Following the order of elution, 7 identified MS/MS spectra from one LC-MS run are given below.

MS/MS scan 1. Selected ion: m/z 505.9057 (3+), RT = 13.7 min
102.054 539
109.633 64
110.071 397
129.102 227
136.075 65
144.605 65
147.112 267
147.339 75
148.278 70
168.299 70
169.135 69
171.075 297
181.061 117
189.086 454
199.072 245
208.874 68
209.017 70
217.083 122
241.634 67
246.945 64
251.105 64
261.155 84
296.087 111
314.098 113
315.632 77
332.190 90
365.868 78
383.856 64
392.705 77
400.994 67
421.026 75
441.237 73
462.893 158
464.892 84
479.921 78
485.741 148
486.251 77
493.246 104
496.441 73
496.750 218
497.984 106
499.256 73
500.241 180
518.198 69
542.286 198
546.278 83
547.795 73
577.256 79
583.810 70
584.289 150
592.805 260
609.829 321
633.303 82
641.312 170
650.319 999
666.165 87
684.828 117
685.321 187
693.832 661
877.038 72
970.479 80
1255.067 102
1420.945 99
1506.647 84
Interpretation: [+42.0106]-SSDTLTREHDANK (very high)
Precursor mass error: -0.6 ppm | Species: Homo sapiens | Residues whose order the peaks leave open: T6-E8, H9-D10
Interpreted peaks:
102.054  a1
110.071  imm. H
129.102  y1-H2O
147.112  y1
189.086  a2
199.072  b2-H2O
217.083  b2
261.155  y2
314.098  b3-H2O
332.190  y3
462.893  y12+++
485.741  y8++
542.286  y9++
583.810  y10-H2O++
584.289  y5
592.805  y10++
641.312  y11-H2O++
650.319  y11++
684.828  y12-H2O++
685.321  y12-NH3++
693.832  y12++
970.479  y8

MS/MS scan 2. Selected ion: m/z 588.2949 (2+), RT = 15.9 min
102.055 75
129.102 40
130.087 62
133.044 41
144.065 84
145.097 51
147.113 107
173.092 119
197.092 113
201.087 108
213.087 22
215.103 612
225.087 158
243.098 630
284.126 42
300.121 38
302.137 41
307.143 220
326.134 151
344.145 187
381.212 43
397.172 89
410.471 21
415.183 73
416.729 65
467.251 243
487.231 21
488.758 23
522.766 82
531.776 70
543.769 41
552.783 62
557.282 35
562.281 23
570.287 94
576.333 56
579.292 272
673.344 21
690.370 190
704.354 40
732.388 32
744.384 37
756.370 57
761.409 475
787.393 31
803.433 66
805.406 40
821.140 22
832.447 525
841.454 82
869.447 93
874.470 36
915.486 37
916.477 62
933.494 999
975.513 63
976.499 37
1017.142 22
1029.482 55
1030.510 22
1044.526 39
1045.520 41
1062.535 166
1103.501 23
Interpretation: [+42.0106]-AETAANRIC[+57.0215]K (very high)
Precursor mass error: -1.0 ppm | Residues whose order the peaks leave open: none
Interpreted peaks:
102.055  imm. E
129.102  y1-H2O
130.087  y1-NH3
133.044  imm. C(cam)
145.097  TA-CO internal
147.113  y1
173.092  TA internal
215.103  a2
225.087  b2-H2O
243.098  b2
284.126  ETA-H2O internal
302.137  ETA internal
307.143  y2
326.134  b3-H2O
344.145  b3
381.212  y6++
397.172  b4-H2O
415.183  b4
416.729  y7++
467.251  y8++
522.766  y9-H2O++
531.776  y9++
576.333  y4
579.292  p-H2O++
673.344  y5-NH3
690.370  y5
744.384  y6-NH3
756.370  b7
761.409  y6
832.447  y7
841.454  a8
869.447  b8
915.486  y8-H2O
916.477  y8-NH3
933.494  y8
1029.482  b9
1044.526  y9-H2O
1045.520  y9-NH3
1062.535  y9

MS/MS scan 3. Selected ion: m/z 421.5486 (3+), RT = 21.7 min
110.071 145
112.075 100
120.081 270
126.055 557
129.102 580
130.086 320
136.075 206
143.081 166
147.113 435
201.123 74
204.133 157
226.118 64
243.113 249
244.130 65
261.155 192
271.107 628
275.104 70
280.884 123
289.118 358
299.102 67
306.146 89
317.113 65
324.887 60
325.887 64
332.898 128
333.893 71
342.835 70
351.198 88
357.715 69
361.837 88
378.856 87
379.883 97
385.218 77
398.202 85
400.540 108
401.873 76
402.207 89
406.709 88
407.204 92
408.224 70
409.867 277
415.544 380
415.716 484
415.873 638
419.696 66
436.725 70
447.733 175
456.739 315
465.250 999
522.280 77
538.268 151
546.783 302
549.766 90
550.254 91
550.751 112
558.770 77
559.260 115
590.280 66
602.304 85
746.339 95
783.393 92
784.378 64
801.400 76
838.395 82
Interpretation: [+42.0106]-QYVERHFNK (very high)
Precursor mass error: +2.8 ppm | Species: Homo sapiens | Residues whose order the peaks leave open: R5-H6
Interpreted peaks:
110.071  imm. H
120.081  imm. F
129.102  y1-H2O
130.086  y1-NH3
136.075  imm. Y
143.081  a1
147.113  y1
244.130  y2-NH3
261.155  y2
306.146  a2
317.113  b2-NH3
351.198  y5++
385.218  VER internal
406.709  y6-H2O++
407.204  y6-NH3++
408.224  y3
415.544  p-H2O+++
415.716  y6++
415.873  p-NH3+++
419.696  b6-NH3++
456.739  y7-NH3++
465.250  y7++
522.280  VERH internal
538.268  y8-NH3++
546.783  y8++
550.254  b8-NH3++
550.751  b8-NH3++ iso1
558.770  b8++

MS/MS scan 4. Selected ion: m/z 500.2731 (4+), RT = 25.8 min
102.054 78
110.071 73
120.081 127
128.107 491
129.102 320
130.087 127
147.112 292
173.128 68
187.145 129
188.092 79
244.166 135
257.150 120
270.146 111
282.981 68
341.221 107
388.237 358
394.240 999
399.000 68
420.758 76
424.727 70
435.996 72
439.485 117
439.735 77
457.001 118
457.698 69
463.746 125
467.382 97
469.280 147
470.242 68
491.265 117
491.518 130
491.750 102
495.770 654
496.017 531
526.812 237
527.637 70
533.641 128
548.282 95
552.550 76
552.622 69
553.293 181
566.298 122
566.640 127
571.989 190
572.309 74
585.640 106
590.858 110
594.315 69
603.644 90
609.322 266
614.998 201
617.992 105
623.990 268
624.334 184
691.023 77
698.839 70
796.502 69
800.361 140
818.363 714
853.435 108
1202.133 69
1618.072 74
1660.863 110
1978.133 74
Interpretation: [+42.0106]-LEDFRDYRRVHKPPK (very high)
Precursor mass error: +1.9 ppm | Species: Homo sapiens | Residues whose order the peaks leave open: F4-D6, Y7-K12
Interpreted peaks:
102.054  imm. E
110.071  imm. H
120.081  imm. F
128.107  a1
129.102  y1-H2O
130.087  y1-NH3
147.112  y1
244.166  y2
257.150  a2
341.221  y3
394.240  y9+++
495.770  p-H2O++++
496.017  p-NH3++++
533.641  y12+++
553.293  b12+++
571.989  y13+++
585.640  b13+++
590.858  y9++
614.998  y14+++
617.992  b14+++
800.361  b6-H2O
818.363  b6

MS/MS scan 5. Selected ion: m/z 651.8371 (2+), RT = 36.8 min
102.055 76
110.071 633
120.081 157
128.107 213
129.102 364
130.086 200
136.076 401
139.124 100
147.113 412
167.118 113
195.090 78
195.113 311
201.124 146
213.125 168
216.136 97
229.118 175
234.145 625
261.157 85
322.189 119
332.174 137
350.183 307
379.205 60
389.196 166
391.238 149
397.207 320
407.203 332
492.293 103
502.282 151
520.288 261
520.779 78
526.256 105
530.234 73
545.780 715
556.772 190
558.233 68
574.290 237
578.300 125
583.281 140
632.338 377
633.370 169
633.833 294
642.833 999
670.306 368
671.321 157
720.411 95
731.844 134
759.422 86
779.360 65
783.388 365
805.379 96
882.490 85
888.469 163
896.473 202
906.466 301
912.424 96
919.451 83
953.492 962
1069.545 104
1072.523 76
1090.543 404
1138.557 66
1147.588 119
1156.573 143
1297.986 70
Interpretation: [+42.0106]-LGHGLLSGEYSK (very high)
Precursor mass error: -1.5 ppm | Species: Homo sapiens | Residues whose order the peaks leave open: none
Interpreted peaks:
102.055  imm. E
110.071  imm. H
128.107  a1
129.102  y1-H2O
130.086  y1-NH3
136.076  imm. Y
147.113  y1
195.090  GH internal
195.113  b2-H2O
201.124  LS internal
213.125  b2
216.136  y2-H2O
234.145  y2
322.189  a3
332.174  b3-H2O
350.183  b3
389.196  b4-H2O
397.207  y3
407.203  b4
492.293  a5
502.282  b5-H2O
520.288  b5
526.256  y4
545.780  y10++
574.290  y11++
583.281  y5
633.370  b6
642.833  p-H2O++
670.306  y6
720.411  b7
759.422  b8-H2O
783.388  y7
888.469  b9-H2O
896.473  y8
906.466  b9
953.492  y9
1069.545  b10
1090.543  y10
1138.557  b11-H2O
1147.588  y11
1156.573  b11

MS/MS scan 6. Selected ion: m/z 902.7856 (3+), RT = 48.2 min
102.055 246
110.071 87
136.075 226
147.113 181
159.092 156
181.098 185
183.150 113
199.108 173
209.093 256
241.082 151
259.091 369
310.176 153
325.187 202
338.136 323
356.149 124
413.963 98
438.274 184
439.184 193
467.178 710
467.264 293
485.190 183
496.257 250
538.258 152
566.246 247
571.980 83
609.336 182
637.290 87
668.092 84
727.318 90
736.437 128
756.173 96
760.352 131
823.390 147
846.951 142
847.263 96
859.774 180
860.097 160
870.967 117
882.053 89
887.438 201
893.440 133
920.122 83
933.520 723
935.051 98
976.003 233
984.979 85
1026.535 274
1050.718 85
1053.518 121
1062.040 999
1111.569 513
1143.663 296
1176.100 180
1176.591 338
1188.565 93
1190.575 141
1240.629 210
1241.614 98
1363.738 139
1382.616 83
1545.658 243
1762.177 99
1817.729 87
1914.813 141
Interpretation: EPEEVATC[+57.0215]VGRN[+0.9840]GYPIPQVIWYK (high)
Precursor mass error: +7.0 ppm | Species: Homo sapiens | Residues whose order the peaks leave open: E1-P2, C8-N12, G13-Y14, P15-I16, P17-V19
Interpreted peaks:
102.055  a1
136.075  imm. Y
147.113  y1
159.092  imm. W
199.108  a2
209.093  b2-H2O
241.082  EE-H2O internal
259.091  EE internal
310.176  y2
325.187  PQV internal
338.136  b3-H2O
356.149  b3
438.274  IPQV internal
467.178  b4-H2O
467.264  y7++
485.190  b4
496.257  y3
566.246  b5-H2O
609.336  y4
637.290  b6-H2O
933.520  y7
976.003  y16++
1026.535  y17++
1053.518  y18-NH3++
1062.040  y18++
1111.569  y19++
1143.663  y9
1176.100  y20++
1190.575  b21-NH3++
1240.629  y21++
1363.738  y11
1382.616  b13-H2O
1545.658  b14-H2O

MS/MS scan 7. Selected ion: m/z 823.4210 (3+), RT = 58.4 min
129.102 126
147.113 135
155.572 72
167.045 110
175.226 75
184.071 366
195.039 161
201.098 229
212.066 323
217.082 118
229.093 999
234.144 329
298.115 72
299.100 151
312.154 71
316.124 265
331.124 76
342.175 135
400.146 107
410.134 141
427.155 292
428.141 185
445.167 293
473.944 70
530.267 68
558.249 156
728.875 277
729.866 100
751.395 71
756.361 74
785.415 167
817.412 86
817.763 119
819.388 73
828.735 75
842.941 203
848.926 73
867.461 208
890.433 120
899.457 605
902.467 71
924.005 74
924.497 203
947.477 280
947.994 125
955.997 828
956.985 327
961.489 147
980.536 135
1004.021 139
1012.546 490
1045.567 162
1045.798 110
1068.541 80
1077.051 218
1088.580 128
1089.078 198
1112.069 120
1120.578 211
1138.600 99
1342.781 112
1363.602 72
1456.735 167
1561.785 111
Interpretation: NNSELLNNLGNFINRAGM[+15.9949]FVSK (high)
Precursor mass error: +5.4 ppm | Species: Homo sapiens | Residues whose order the peaks leave open: G10-F12, I13-V20
Interpreted peaks:
129.102  y1-H2O
147.113  y1
201.098  a2
212.066  b2-NH3
217.082  SE internal
229.093  b2
234.144  y2
298.115  b3-H2O
299.100  b3-NH3
316.124  b3
331.124  NSE internal
342.175  LNN internal
427.155  b4-H2O
428.141  b4-NH3
445.167  b4
558.249  b5
728.875  y13++
785.415  y14++
817.412  p-H2O+++
848.926  b15-NH3++
867.461  y16-CH4SO++
899.457  y16++
924.005  y17-CH4SO++
947.477  y17-NH3++
955.997  y17++
980.536  y18-CH4SO++
1004.021  y18-NH3++
1012.546  y18++
1068.541  y19-NH3++
1077.051  y19++
1088.580  y20-CH4SO++
1089.078  y20-CH4SO++ iso1
1112.069  y20-NH3++
1120.578  y20++
1138.600  y10
1456.735  y13

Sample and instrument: The biological source of the sample is Homo sapiens. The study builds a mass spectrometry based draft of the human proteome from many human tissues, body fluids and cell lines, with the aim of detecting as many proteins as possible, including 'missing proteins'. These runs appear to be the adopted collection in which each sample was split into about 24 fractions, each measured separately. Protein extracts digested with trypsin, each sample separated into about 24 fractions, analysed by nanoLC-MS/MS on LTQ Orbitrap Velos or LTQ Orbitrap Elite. Protein digestion was performed with trypsin. Which fragmentation method? HCD.